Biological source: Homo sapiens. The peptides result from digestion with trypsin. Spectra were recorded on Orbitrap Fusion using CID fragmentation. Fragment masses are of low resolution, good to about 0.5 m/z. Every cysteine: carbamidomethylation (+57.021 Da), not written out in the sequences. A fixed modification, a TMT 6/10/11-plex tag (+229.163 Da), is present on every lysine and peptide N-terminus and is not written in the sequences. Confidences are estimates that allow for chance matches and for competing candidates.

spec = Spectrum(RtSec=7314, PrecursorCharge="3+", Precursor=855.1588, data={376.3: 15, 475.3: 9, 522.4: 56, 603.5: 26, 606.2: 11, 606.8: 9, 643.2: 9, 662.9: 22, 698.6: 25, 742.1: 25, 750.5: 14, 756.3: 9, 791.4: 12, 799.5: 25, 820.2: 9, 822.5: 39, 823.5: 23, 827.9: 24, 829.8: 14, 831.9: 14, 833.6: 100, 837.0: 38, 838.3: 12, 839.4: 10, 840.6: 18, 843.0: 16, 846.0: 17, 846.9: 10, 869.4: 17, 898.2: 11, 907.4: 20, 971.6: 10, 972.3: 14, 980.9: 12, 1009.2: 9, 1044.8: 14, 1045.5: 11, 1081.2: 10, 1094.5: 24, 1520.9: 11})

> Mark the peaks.
376.3	y1
475.3	y2
603.5	y4
750.5	y5
1520.9	y13
522.4	b5(2+)
606.8	b7(2+)
662.9	b8(2+)
698.6	b9(2+)
742.1	b10(2+)
907.4	b13(2+)
1045.5	b16(2+)
1094.5	b17(2+)
972.3	b14-H2O(2+)
799.5	b11(2+) or b3
980.9	b14(2+) or y17-NH3(2+)

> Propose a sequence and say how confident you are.
1. KVLEDPAIASDESFGAVK	99%

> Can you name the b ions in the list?
b5, b7, b8, b9, b10, b13, b16 and b17.

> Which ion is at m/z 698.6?
Peak at m/z 698.6, assigned b9(2+): the first 9 residues (KVLEDPAIA), charge 2+.